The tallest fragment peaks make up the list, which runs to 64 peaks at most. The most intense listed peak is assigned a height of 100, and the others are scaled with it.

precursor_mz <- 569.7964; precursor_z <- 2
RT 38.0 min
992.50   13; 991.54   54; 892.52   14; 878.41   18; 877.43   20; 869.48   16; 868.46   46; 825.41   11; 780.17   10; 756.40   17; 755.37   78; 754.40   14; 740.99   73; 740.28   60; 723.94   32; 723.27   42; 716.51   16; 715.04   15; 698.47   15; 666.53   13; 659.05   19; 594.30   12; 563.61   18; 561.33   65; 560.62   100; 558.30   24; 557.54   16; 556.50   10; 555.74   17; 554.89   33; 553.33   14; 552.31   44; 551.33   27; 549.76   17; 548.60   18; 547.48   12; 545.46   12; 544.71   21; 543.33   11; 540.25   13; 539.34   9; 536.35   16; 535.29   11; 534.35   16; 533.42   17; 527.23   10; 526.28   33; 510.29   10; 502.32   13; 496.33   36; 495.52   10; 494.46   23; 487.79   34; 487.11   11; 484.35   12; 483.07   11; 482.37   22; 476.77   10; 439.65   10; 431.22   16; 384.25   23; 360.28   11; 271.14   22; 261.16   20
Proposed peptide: GNVLGNTHVVE
Estimated confidence: 0.99
PTMs: none; Calculated mass: 1137.5778 Da; Bond coverage: 6 of 10; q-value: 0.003; From protein: Vitelline membrane outer layer protein 1 homolog (VMO1, Q7Z5L0); Location: 89-99; Organism: Homo sapiens; Peptide ends: one end was not made by the enzyme; Residues whose order the peaks leave open: G1-N2, N6-V9
Matched peaks:
- b3, 271.14
- b4, 384.25
- y9^2+, 484.35
- b10^2+, 496.33
- precursor-18^2+, 560.62
- y6, 698.47
- y7, 755.37
- y7 isotope, 756.40
- y8, 868.46
- y8 isotope, 869.48
- b9, 892.52
- b10, 991.54
- b10 isotope, 992.50

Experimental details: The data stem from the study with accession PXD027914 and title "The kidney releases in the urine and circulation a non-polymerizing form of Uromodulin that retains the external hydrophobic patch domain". Source organism: Homo sapiens. Proteins were cut into peptides with trypsin. Fragmentation used: CID. Low-resolution MS/MS; allow 0.5 m/z on fragment masses.